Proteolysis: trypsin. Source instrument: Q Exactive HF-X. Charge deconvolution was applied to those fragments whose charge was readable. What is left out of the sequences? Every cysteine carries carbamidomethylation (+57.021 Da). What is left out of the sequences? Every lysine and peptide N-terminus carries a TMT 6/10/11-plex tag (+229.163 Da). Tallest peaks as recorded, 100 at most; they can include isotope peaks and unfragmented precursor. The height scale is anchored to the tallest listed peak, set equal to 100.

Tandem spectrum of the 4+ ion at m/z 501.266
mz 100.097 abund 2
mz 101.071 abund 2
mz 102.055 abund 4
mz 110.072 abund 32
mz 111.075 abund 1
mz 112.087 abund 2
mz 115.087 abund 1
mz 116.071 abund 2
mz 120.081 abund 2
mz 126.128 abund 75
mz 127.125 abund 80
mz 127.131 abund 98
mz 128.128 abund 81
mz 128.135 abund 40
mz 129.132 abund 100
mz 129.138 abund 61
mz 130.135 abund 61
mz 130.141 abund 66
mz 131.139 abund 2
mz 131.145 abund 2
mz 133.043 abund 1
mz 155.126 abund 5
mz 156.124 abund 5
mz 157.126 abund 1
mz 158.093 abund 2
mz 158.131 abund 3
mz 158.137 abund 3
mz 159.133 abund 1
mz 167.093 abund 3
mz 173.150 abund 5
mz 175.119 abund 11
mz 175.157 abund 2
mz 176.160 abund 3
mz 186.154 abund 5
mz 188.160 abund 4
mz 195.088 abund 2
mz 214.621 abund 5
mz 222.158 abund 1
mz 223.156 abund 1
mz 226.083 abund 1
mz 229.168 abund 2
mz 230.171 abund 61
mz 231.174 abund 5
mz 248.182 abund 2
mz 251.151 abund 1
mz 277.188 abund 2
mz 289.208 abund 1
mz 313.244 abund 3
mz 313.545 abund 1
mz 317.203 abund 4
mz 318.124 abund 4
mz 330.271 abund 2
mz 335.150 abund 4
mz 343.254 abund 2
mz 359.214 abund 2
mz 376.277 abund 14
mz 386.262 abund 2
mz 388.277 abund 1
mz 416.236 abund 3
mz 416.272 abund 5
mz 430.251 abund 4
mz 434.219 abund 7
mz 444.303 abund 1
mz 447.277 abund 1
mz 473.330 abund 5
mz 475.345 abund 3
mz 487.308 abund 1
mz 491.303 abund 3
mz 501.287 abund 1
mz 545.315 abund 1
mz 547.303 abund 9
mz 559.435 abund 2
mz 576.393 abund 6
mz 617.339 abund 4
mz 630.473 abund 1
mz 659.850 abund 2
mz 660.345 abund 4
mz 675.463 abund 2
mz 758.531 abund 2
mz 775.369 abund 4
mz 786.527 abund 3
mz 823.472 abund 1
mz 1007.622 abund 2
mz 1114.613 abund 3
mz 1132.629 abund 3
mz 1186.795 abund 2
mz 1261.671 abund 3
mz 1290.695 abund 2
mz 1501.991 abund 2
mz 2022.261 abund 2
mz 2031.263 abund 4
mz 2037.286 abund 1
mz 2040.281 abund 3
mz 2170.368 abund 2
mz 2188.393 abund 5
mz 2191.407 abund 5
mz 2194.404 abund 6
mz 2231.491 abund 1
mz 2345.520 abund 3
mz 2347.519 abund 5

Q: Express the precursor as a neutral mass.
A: (m/z − 1.00728) × 4 = 2001.035 Da.

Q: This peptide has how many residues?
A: A total of 13 residues.

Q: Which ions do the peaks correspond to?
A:
175.119 → y1
335.150 → y2
434.219 → y3
547.303 → y4
317.203 → b1
416.272 → b2
545.315 → b3
660.345 → b4
775.369 → b5
1132.629 → b6
1261.671 → b7
659.850 → b8(2+)
158.093 → y1-NH3
318.124 → y2-NH3
1114.613 → b6-H2O
289.208 → a1
388.277 → a2
102.055 → Imm-E
110.072 → Imm-H
112.087 → Imm-R-NH3
133.043 → Imm-C(cam)
230.171 → intact tag
126.128 → reporter ion
127.125 → reporter ion
127.131 → reporter ion
128.128 → reporter ion
128.135 → reporter ion
129.132 → reporter ion
129.138 → reporter ion
130.135 → reporter ion
130.141 → reporter ion
131.139 → reporter ion
131.145 → reporter ion
111.075 → Imm-H M+1
231.174 → intact tag M+1

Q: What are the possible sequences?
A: SVEDDKEGHLVCR
Estimated confidence: 0.99
Other possibilities: none

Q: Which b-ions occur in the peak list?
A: b1, b2, b3, b4, b5, b6, b7 and b8.

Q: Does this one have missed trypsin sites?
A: 1 altogether: after K6.